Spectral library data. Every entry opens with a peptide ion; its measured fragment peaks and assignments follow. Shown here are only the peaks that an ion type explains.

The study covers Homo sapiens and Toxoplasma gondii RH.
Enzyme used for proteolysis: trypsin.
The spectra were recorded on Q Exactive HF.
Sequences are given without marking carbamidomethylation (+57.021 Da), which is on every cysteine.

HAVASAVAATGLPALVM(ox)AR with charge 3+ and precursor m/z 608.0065
> 169.098 1 (internal PA)
> 282.182 1 (internal LPA)
> 308.174 1 (b_3+)
> 318.677 5 (b_7++)
> 354.196 9 (b_8++)
> 379.208 2 (b_4+)
> 387.221 7 (y_7++)
> 389.715 1 (b_9++)
> 393.193 1 (y_3+)
> 428.264 2 (y_4-CH4SO+)
> 431.235 6 (b_10-H2O++)
> 448.229 2 (b_5-H2O+)
> 459.744 4 (b_11-H2O++)
> 466.243 1 (b_5+)
> 492.263 2 (y_4+)
> 519.269 7 (b_6-H2O+)
> 537.278 18 (b_6+)
> 541.351 5 (y_5-CH4SO+)
> 605.347 8 (y_5+)
> 612.383 8 (y_6-CH4SO+)
> 636.349 34 (b_7+)
> 676.381 10 (y_6+)
> 707.384 30 (b_8+)
> 709.437 100 (y_7-CH4SO+)
> 773.436 63 (y_7+)
> 778.423 5 (b_9+)
> 861.460 4 (b_10-H2O+)
> 879.545 12 (y_9-CH4SO+)
> 918.481 16 (b_11-H2O+)
> 936.488 13 (b_11+)
> 943.547 11 (y_9+)
> 980.586 5 (y_10-CH4SO+)
Conf.: 99%

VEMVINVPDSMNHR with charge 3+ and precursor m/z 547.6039
> 110.072 9 (imm. H)
> 175.119 22 (y_1+)
> 201.124 17 (a_2+)
> 229.119 12 (b_2+)
> 360.160 6 (b_3+)
> 557.255 6 (y_4+)
> 644.293 35 (y_5+)
> 759.325 12 (y_6+)
> 838.369 18 (y_7-H2O+)
> 856.374 100 (y_7+)
Conf.: 99%

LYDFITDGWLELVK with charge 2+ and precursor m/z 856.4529
> 120.081 5 (imm. F)
> 129.103 2 (y_1-H2O+)
> 130.086 1 (y_1-NH3+)
> 136.076 8 (imm. Y)
> 147.113 2 (y_1+)
> 159.092 1 (imm. W)
> 235.109 3 (internal DF-CO)
> 243.135 5 (internal LE)
> 246.179 2 (y_2+)
> 249.161 15 (a_2+)
> 263.101 4 (internal DF)
> 277.155 5 (b_2+)
> 279.099 3 (internal YD)
> 356.218 4 (internal LEL)
> 359.264 4 (y_3+)
> 392.183 31 (b_3+)
> 426.168 5 (internal YDF)
> 486.239 5 (internal GWLE)
> 601.393 8 (y_5+)
> 844.498 17 (y_7+)
> 959.536 27 (y_8+)
> 1060.563 100 (y_9+)
Conf.: 99%